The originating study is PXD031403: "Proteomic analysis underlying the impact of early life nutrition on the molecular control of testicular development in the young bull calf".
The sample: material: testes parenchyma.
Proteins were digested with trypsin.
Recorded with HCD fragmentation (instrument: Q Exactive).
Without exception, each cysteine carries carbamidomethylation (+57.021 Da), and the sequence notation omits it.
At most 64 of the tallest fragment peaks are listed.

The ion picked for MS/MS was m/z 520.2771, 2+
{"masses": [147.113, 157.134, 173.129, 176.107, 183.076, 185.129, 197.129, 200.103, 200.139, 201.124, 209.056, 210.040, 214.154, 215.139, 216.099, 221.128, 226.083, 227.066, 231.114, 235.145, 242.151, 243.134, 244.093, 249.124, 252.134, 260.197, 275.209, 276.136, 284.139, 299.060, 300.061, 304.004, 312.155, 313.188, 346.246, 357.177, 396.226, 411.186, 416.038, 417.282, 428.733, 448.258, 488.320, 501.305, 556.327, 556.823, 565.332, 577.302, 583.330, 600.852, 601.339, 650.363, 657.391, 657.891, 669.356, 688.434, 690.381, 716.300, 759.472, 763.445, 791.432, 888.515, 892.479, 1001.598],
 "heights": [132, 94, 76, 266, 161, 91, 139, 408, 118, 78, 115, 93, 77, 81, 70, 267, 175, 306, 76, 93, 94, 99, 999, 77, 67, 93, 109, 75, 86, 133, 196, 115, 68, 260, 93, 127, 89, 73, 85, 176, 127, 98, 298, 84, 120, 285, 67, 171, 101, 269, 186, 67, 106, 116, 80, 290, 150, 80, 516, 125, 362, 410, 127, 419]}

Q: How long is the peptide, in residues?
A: The peptide is 9 residues long.

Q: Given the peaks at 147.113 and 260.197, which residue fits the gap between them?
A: The gap amounts to 113.084; the matching residue is leucine or isoleucine (L/I) at residue mass 113.084.

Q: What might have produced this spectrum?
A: FTTLEGMLK, probability 99%

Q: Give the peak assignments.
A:
147.113,y1
221.128,a2
231.114,b2-H2O
249.124,b2
260.197,y2
396.226,y7²⁺
448.258,y4
577.302,y5
690.381,y6
791.432,y7
892.479,y8
Likely co-fragmented peptide: DQIAQLEASLAAAKK (3+, m/z 519.63): b2 244.093, y2 275.209, y3 346.246, b3 357.177, y4 417.282, y5 488.320, b6 669.356, y7 688.434, y8 759.472, y9 888.515, y10 1001.598